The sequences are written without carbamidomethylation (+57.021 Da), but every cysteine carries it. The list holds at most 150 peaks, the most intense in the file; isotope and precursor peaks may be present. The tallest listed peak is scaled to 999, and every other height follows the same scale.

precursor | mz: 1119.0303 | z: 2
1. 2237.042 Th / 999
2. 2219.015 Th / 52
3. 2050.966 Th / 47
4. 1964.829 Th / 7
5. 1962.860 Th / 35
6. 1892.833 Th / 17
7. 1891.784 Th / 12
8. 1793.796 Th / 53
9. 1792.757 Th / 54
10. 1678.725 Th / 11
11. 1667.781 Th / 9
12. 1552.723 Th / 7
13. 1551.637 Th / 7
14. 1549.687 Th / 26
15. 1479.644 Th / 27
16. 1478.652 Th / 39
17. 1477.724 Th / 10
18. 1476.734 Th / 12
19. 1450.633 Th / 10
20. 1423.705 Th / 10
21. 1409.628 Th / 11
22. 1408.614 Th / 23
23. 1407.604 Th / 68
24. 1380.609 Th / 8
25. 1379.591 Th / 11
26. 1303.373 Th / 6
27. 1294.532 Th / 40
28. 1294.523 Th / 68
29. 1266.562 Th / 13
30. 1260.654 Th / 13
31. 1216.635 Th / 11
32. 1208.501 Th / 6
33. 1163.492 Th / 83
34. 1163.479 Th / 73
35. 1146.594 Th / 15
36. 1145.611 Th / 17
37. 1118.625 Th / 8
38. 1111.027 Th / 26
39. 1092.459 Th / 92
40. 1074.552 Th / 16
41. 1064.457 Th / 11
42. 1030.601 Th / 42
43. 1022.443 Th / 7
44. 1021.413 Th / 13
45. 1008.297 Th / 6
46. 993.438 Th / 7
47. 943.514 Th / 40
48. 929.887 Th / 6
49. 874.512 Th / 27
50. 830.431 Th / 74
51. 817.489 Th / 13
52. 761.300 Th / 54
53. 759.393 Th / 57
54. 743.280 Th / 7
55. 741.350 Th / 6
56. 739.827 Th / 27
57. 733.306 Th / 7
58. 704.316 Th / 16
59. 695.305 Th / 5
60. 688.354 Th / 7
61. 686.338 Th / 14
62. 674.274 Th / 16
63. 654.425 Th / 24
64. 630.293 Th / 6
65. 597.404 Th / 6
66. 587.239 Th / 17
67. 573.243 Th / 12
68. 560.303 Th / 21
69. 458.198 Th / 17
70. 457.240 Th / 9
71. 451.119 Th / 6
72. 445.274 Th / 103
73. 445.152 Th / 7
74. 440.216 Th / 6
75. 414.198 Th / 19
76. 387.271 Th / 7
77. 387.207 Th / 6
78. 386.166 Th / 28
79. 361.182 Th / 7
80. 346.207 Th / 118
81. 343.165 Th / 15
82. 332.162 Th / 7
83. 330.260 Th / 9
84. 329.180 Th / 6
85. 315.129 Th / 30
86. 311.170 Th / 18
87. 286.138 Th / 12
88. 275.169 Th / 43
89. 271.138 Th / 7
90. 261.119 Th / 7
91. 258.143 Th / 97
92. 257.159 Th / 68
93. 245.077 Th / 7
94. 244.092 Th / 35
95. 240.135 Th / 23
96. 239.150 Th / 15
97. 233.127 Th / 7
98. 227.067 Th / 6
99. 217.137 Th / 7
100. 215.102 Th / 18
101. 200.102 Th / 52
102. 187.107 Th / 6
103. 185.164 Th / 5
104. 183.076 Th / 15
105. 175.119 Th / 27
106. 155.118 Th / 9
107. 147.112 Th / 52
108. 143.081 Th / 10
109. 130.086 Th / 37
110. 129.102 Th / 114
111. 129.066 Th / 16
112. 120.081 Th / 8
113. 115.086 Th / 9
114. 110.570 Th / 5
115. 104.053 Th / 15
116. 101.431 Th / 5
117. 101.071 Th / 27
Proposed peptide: TALGDDSTASTNTTAAAEGQLNK, good, 90%
Mods: none
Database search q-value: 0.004
Source protein: Cue1 protein (DASC09_042480, A0AAV5QQ56)
Protein positions: 164-186
Precursor neutral mass: 2236.046 Da
Peptide ends: one end was not made by the enzyme
Order not shown by the fragments: T1-D6, S7-A15, G19-N22
Annotation: 2237.042 p; 129.102 y1-H2O; 830.431 y8; 1407.604 b15; 759.393 y7; 147.112 y1; 1478.652 b16; 130.086 y1-NH3; 1479.644 b16 M+1; 101.071 Imm-Q; 1549.687 b17; 1408.614 b15 M+1; 573.243 b6; 1678.725 b18; 1409.628 b15 M+2; 688.354 y6

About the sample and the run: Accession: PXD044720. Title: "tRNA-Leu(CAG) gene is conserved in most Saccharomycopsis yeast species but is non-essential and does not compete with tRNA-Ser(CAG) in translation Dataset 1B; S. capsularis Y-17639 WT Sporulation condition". Sample origin: Saccharomycopsis capsularis. Cells from YM agar (25 °C, 24 days) lysed and digested with LysC/trypsin using Preomics iST kit, with or without iST fractionation; C18 nanoLC, 60 or 180 min gradient, Q Exactive DDA top-12 HCD. The sample: strain: Y-17639; genotype: wild type; material: cells; medium: YM agar; time: 24 days; condition: sporulation. Digested with trypsin. Which instrument? Q Exactive. Peaks come from MaxQuant's processed lists, in which most multiply charged fragments are given as 1+.